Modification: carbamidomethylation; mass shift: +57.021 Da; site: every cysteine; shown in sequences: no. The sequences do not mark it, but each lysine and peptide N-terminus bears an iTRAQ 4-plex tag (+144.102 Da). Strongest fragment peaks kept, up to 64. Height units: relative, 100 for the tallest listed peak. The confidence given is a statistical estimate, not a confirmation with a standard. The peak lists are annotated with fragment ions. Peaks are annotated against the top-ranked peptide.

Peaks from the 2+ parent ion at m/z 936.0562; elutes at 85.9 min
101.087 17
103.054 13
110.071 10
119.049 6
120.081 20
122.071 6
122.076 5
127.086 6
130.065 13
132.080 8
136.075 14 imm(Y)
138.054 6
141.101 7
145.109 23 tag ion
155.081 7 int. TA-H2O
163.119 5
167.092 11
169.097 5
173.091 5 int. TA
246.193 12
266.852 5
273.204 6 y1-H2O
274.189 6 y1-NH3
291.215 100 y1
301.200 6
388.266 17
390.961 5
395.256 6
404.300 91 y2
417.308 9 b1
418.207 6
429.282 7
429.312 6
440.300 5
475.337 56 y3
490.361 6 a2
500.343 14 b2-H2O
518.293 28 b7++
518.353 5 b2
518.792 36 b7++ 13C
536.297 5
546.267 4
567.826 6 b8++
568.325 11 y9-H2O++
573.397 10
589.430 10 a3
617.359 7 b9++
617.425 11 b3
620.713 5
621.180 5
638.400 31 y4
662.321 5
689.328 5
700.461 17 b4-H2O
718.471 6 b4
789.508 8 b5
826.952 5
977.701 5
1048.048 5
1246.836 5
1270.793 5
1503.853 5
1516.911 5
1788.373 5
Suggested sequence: KTVTAMDVVYALK (99%)
Modifications: only the fixed ones
Elemental formula: C77[13C]9H147N18[15N]3O22S
Precursor mass error: +0.8 ppm
Explained intensity: 64%
Bonds covered: 11 of 12
From protein: Histone H4 (H4C1, P62805)
Protein's organism: Homo sapiens
Residues whose order the peaks leave open: M6-D7

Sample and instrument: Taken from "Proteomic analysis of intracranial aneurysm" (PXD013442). The origin of the sample is Homo sapiens. Proteins were cut into peptides with trypsin. The instrument in this experiment was LTQ Orbitrap; ions were fragmented by HCD.